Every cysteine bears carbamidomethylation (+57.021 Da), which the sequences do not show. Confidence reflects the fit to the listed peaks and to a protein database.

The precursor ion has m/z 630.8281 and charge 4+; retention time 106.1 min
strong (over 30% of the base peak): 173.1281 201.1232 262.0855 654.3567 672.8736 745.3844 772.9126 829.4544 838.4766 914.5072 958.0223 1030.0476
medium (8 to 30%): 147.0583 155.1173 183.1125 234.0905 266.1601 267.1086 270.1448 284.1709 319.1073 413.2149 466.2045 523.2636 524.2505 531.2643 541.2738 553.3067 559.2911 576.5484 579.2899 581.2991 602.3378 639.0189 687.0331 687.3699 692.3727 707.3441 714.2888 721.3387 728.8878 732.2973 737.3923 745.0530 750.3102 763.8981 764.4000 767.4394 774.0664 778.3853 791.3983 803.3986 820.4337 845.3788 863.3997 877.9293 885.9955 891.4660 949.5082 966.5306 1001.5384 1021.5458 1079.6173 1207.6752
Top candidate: unassigned
Observed mass: 2519.283 Da

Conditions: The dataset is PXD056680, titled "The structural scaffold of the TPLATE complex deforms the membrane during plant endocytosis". Origin (species): Arabidopsis thaliana. For digestion, trypsin was used.